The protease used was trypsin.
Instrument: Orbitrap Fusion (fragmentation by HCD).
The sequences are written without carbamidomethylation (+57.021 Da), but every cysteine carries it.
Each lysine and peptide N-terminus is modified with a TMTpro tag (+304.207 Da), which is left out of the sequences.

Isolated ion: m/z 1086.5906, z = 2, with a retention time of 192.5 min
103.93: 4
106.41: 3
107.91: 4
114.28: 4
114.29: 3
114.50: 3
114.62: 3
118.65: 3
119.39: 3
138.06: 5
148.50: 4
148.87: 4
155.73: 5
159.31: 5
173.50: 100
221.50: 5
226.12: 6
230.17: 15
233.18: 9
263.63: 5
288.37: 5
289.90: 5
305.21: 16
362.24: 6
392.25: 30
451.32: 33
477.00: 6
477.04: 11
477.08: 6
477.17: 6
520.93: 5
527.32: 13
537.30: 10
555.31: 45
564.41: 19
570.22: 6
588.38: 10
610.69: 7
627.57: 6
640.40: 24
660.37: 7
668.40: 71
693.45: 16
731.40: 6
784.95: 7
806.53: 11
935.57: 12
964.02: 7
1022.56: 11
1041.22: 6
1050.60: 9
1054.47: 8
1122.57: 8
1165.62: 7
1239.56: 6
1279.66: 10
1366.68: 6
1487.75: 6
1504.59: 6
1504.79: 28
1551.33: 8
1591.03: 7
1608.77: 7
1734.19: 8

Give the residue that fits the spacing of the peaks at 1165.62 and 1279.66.
A residue mass of 114.04, that of asparagine (N), matches the observed gap of 114.04.

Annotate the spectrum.
mz,ion
451.32,y1 +K
564.41,y2 +L
693.45,y3 +E
806.53,y4 +L
935.57,y5 +E
1050.60,y6 +D
1165.62,y7 +D
1279.66,y8 +N
1504.79,y10 +PQ
392.25,b1 +S
555.31,b2 +Y
668.40,b3 +L
1122.57,b7
1608.77,b11
1487.75,y10-17
537.30,b2-18
527.32,a2
640.40,a3
226.12,internal PQ
570.22,internal PQNDD
305.21,tag ion

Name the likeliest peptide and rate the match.
SYLPQNDDELELK
P(correct): 99%
Runners-up: n/a

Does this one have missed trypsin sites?
No missed cleavages.

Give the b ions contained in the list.
b1, b2, b3, b7 and b11.

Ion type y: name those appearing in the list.
y1, y2, y3, y4, y5, y6, y7, y8 and y10.

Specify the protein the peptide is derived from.
SH3 domain-containing kinase-binding protein 1 (Sh3kbp1, Q8R550), residues 108 to 120.